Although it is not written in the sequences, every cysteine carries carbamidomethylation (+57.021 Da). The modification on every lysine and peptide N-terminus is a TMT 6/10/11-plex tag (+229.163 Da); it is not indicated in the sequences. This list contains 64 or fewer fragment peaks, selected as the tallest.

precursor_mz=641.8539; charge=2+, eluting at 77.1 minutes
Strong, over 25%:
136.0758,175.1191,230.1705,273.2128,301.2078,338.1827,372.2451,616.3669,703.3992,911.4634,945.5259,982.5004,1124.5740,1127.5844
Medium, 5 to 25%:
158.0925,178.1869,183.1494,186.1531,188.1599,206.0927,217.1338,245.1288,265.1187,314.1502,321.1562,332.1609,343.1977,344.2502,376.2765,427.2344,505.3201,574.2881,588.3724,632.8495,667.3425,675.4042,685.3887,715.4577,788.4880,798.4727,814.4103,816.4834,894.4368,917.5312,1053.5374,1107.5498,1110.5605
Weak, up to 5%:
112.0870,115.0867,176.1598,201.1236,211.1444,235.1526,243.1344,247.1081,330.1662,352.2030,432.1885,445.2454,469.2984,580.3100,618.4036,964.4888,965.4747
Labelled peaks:
112.0870,R-NH3 immonium
136.0758,Y immonium
158.0925,y1-NH3
175.1191,y1
201.1236,internal SL
217.1338,internal PF-CO
230.1705,whole tag
243.1344,internal LE
245.1288,internal PF
273.2128,a1
301.2078,b1
314.1502,internal PFS-H2O
321.1562,y2-NH3
330.1662,internal SLE
332.1609,internal PFS
338.1827,y2
344.2502,a2
372.2451,b2
445.2454,internal PFSL
469.2984,b3
574.2881,internal PFSLE
580.3100,y4
588.3724,a4
616.3669,b4
632.8495,prec-H2O++
667.3425,y5
675.4042,a5
685.3887,b5-H2O
703.3992,b5
788.4880,a6
798.4727,b6-H2O
814.4103,y6
816.4834,b6
894.4368,y7-NH3
911.4634,y7
917.5312,a7
945.5259,b7
964.4888,y8-H2O
965.4747,y8-NH3
982.5004,y8
Top candidate: AAPFSLEYR - 0.99
Mods: only the fixed ones
Elemental formula: C57[13C]4H92N13[15N]O16
Share of listed intensity explained: 77%
Cleavages seen: 8 of 8
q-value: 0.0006
Species: Homo sapiens
Residues whose order the peaks leave open: none

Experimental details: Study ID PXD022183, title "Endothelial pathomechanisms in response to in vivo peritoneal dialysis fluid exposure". Source organism: Homo sapiens. The protein sample was treated with trypsin for digestion. Acquisition: HCD on Q Exactive.